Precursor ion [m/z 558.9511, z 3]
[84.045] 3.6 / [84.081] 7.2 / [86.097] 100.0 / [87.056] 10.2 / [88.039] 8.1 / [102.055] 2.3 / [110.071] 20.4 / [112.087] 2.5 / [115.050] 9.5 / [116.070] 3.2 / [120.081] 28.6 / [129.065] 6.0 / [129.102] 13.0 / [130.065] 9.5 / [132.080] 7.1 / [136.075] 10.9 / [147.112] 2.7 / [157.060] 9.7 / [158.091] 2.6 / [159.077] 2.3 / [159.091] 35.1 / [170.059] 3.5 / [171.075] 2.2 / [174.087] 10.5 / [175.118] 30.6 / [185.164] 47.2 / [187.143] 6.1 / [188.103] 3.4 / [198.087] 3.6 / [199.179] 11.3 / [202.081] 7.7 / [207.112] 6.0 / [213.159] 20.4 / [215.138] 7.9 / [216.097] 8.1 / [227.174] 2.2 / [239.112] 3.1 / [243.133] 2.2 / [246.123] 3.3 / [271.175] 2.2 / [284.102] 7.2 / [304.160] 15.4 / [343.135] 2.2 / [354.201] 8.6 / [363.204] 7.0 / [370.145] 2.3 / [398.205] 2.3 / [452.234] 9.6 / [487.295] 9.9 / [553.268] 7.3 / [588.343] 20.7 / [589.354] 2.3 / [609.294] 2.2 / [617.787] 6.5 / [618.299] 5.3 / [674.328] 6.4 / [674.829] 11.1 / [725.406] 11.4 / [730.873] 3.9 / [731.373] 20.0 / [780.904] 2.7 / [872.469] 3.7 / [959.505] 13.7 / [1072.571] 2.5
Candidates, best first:
- NSWNTISFHTGAALR, 0.99
PTMs: none | Molecular formula: C74H111N23O22 | Share of listed intensity explained: 58% | Observed mass: 1673.831 Da
Peaks accounted for:
[84.045] 3.6 <unknown> / [84.081] 7.2 <unknown> / [86.097] 100.0 <immonium L/I> / [87.056] 10.2 <a1> / [88.039] 8.1 <unknown> / [102.055] 2.3 <unknown> / [110.071] 20.4 <immonium H> / [112.087] 2.5 <immonium R-NH3> / [115.050] 9.5 <unknown> / [116.070] 3.2 <unknown> / [120.081] 28.6 <immonium F> / [129.065] 6.0 <GA internal> / [129.102] 13.0 <unknown> / [130.065] 9.5 <unknown> / [132.080] 7.1 <unknown> / [136.075] 10.9 <unknown> / [147.112] 2.7 <unknown> / [157.060] 9.7 <unknown> / [158.091] 2.6 <y1-NH3> / [159.077] 2.3 <TG internal> / [159.091] 35.1 <immonium W> / [170.059] 3.5 <unknown> / [171.075] 2.2 <unknown> / [174.087] 10.5 <a2> / [175.118] 30.6 <y1> / [185.164] 47.2 <unknown> / [187.143] 6.1 <TI-CO internal> / [188.103] 3.4 <NT-CO internal> / [198.087] 3.6 <NT-H2O internal> / [199.179] 11.3 <unknown> / [202.081] 7.7 <b2> / [207.112] 6.0 <unknown> / [213.159] 20.4 <unknown> / [215.138] 7.9 <TI internal> / [216.097] 8.1 <NT internal> / [227.174] 2.2 <unknown> / [239.112] 3.1 <HT internal> / [243.133] 2.2 <unknown> / [246.123] 3.3 <unknown> / [271.175] 2.2 <y2-NH3> / [284.102] 7.2 <unknown> / [304.160] 15.4 <unknown> / [343.135] 2.2 <unknown> / [354.201] 8.6 <y7-H2O++> / [363.204] 7.0 <y7++> / [370.145] 2.3 <b3-H2O> / [398.205] 2.3 <unknown> / [452.234] 9.6 <unknown> / [487.295] 9.9 <y5> / [553.268] 7.3 <precursor-NH3+++> / [588.343] 20.7 <y6> / [589.354] 2.3 <unknown> / [609.294] 2.2 <unknown> / [617.787] 6.5 <unknown> / [618.299] 5.3 <unknown> / [674.328] 6.4 <unknown> / [674.829] 11.1 <unknown> / [725.406] 11.4 <y7> / [730.873] 3.9 <unknown> / [731.373] 20.0 <unknown> / [780.904] 2.7 <y14++> / [872.469] 3.7 <y8> / [959.505] 13.7 <y9> / [1072.571] 2.5 <y10>

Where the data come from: Sample: Felis catus. Sample conditions: material: brain tissue; health: healthy. Cleaved with trypsin. Fragmentation: HCD; instrument: Q Exactive HF.